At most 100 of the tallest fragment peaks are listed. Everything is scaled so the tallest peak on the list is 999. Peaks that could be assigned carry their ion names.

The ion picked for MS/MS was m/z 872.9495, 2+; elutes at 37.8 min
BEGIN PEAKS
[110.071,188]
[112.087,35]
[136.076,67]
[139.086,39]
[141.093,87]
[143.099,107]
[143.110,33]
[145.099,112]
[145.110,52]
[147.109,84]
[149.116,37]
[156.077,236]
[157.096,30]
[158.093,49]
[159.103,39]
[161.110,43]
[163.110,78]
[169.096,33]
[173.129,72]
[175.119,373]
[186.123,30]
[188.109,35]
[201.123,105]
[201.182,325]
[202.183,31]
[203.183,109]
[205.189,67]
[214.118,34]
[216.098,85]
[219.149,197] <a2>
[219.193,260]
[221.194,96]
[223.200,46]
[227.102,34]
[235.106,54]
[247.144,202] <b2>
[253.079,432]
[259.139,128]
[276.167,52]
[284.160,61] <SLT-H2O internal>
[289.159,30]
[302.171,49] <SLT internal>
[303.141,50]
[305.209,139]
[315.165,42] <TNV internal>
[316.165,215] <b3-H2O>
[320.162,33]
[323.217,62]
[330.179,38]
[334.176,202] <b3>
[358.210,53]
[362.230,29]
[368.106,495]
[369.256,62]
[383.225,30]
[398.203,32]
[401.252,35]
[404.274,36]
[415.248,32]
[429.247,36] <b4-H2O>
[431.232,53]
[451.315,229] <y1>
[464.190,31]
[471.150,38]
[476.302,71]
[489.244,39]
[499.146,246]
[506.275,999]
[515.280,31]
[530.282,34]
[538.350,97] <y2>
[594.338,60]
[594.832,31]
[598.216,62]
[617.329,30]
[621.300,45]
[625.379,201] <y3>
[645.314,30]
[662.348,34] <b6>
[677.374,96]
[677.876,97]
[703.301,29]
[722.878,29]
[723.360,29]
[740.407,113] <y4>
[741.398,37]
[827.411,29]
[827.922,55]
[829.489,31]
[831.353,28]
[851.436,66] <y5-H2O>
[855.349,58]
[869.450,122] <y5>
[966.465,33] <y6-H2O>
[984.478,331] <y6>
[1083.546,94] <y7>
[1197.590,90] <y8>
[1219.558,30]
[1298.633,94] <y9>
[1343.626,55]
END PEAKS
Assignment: VFSLTNVDEDSSK(+304.21) (0.99)
Modifications: an iTRAQ 8-plex tag on K13
Chemical formula: C68[13C]7H121N18[15N]O28
Precursor mass error: +0.6 ppm
Matched intensity: 26%
Precursor neutral mass: 1743.884 Da
Order not fixed by the main ion series: V1-F2

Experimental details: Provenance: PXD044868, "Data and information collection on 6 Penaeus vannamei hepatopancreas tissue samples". The sample was taken from Penaeus vannamei. The peptides come from proteins digested with trypsin. The instrument used was Q Exactive HF.